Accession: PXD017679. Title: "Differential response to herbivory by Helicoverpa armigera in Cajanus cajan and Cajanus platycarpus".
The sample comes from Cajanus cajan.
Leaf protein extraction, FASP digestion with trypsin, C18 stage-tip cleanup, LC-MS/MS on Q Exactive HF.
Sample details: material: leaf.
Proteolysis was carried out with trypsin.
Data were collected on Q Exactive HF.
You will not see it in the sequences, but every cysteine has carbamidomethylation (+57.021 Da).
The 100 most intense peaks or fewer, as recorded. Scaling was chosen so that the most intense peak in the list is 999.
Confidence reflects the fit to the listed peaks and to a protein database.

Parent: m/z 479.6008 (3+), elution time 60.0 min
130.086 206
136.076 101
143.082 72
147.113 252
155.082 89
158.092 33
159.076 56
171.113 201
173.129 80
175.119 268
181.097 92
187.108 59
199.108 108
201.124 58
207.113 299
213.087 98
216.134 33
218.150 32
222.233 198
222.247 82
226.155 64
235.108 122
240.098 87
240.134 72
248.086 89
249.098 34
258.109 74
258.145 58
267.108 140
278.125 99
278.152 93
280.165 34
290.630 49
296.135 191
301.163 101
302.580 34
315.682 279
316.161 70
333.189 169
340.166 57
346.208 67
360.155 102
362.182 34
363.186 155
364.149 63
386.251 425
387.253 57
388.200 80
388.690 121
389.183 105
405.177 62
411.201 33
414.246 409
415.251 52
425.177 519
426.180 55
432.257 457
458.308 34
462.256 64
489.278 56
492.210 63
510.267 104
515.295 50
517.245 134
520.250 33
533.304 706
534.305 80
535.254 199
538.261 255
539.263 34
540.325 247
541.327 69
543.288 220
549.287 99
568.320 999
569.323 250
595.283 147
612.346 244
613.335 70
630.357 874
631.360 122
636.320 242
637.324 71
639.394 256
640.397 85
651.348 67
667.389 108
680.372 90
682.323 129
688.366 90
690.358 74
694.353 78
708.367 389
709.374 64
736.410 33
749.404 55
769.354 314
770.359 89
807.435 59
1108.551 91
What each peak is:
175.119  y(1) +R
333.189  y(3) +SA
432.257  y(4) +V
533.304  y(5) +T
630.357  y(6) +P
315.682  y(6)++
159.076  b(2) +SA
296.135  b(3) +H
425.177  b(4) +E
538.261  b(5) +I
651.348  b(6) +L
708.367  b(7) +G
807.435  b(8) +V
158.092  y(1)-NH3
316.161  y(3)-NH3
414.246  y(4)-H2O
515.295  y(5)-H2O
612.346  y(6)-H2O
613.335  y(6)-NH3
278.125  b(3)-H2O
520.250  b(5)-H2O
690.358  b(7)-H2O
510.267  a(5)
680.372  a(7)
240.134  internal VSA-H2O
258.145  internal VSA
415.251  y(4)-H2O isotope
426.180  b(4) isotope
534.305  y(5) isotope
539.263  b(5) isotope
631.360  y(6) isotope
709.374  b(7) isotope
Match: SAHEILGVPTVSAR
Confidence: confident
Other contenders: none in contention
Modified residues: none
Elemental formula: C62H105N19O20
Calculated mass: 1435.7783 Da
Precursor error: +1.6 ppm
Intensity explained: 42%
Precursor neutral mass: 1435.781 Da
Order taken from the database: S1-A2, S12-A13
Likely interfering peptide: RGSIPGVSFEQMK [z=3] - y(1) 147.113, y(2) 278.152, b(3) 301.163, y(4) 535.254, b(6) 568.320, b(7) 667.389, y(5) 682.323, y(6) 769.354